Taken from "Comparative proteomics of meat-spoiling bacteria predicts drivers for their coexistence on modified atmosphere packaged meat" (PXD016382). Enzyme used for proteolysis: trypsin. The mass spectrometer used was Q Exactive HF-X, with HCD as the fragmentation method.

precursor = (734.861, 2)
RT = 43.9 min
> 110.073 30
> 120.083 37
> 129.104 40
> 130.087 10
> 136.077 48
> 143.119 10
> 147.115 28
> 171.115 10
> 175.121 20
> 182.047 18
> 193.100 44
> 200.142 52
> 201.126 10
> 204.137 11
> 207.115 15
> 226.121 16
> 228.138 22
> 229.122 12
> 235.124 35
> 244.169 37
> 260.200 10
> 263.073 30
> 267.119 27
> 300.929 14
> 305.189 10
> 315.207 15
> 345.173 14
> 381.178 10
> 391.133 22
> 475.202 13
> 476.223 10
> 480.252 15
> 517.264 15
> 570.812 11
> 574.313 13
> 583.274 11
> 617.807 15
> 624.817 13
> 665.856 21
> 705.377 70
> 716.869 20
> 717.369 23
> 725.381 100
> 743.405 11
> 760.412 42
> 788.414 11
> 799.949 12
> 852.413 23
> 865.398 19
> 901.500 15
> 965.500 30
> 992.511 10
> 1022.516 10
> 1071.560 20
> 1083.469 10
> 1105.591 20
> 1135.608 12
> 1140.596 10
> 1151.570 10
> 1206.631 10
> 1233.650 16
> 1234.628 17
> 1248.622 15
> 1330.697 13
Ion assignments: 136.077 [Y immonium], 175.121 [y1], 263.073 [b2], 391.133 [b4], 705.377 [y6], 788.414 [y7-CH4SO], 852.413 [y7], 901.500 [y8-CH4SO], 965.500 [y8], 1135.608 [y10]
Best match: DM(+15.99)AGLLM(+15.99)PQAAYR (prob. 99%)
Modified residues: oxidation on M2 and oxidation on M7
Share of listed intensity explained: 21%
Order not shown by the fragments: D1-M2, P8-Y12